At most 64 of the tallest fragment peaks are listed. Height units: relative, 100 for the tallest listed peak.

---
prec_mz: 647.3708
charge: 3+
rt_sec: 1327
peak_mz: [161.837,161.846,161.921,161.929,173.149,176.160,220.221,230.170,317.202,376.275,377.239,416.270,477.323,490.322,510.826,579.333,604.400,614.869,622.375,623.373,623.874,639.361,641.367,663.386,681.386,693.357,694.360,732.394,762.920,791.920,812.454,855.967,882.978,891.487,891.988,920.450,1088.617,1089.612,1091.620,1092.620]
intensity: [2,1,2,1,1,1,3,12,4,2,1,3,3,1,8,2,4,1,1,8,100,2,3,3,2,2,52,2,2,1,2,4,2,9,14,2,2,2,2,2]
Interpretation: [TMT6plex]-SVYDPEK[TMT6plex]GETK[TMT6plex], probability 99%
Elemental formula: C78[13C]12H145N16[15N]3O27 | Precursor mass error: +1.8 ppm | Cleavages seen: 8 of 10 | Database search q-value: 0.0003 | From protein: Adenylyl-sulfate reductase subunit alpha (DQK91_00230, A0A6P1ZPA3) | Protein positions: 642-652 | Taxon: Oceanidesulfovibrio marinus | Neutral mass: 1939.091 Da | Peptide ends: one end was not made by the enzyme | Residues whose order the peaks leave open: P5-E6, G8-E9
Peak identities:
623.874 y7(2+)
694.360 b4
230.170 tag ion
510.826 y5(2+)
317.202 b1
663.386 y4
641.367 p-H2O(3+)
416.270 b2
477.323 y2
732.394 b9(2+)
639.361 b7(2+)
579.333 b3
762.920 y9(2+)
376.275 y1
812.454 y10(2+)
920.450 b6
681.386 y8(2+)
614.869 y7-H2O(2+)

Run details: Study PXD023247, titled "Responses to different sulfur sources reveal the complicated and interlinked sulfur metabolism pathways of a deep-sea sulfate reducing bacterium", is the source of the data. Sampled organism(s): Oceanidesulfovibrio marinus. Experimental condition: run type: fraction series; strain: CS1; material: cells. The enzyme used for digestion was trypsin. The spectra come from Q Exactive Plus, and fragmentation was by HCD.